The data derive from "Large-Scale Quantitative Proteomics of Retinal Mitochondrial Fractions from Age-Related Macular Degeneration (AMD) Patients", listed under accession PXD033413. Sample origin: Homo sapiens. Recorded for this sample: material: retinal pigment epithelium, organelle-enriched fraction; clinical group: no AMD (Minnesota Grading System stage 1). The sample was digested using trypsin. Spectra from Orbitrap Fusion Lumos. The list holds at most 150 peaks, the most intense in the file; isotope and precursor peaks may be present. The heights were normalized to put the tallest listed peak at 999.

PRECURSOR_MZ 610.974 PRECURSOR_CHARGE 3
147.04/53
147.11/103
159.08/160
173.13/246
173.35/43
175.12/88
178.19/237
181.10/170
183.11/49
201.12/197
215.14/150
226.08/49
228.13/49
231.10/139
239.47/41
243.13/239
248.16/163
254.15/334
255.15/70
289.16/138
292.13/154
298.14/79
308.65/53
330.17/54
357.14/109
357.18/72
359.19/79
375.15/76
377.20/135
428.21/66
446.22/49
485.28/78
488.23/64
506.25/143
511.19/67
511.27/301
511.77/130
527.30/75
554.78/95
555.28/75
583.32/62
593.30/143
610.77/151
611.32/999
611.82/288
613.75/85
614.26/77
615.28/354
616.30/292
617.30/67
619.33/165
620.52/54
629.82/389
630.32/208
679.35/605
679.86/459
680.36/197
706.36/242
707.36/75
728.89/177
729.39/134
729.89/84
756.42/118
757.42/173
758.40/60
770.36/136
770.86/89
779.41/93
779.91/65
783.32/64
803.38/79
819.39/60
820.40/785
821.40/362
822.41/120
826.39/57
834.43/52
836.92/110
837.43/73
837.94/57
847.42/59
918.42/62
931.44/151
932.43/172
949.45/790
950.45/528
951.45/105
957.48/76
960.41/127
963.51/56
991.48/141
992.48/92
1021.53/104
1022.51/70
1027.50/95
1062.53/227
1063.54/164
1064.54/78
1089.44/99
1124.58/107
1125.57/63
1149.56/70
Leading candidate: ASDTVVC(+57.02)EGRPQVLSGR, confident
PTMs: carbamidomethylation on C7
Molecular formula: C74H127N25O27S
Calculated mass: 1829.9054 Da
Share of listed intensity explained: 19%
Taxon: Homo sapiens
Neutral mass: 1829.900 Da
Fragment assignments: b2 (159.08), y1 (175.12), b4-H2O (357.14), b4 (375.15), y9^2 (485.28), y11^2 (629.82), y11^2 M+1 (630.32), y12^2 (679.35), y12^2 M+1 (679.86), y12^2 M+2 (680.36), y13^2 (728.89), y13^2 M+1 (729.39), y13^2 M+2 (729.89), y14^2 (779.41), y14^2 M+1 (779.91), y15^2 (836.92), y15^2 M+1 (837.43)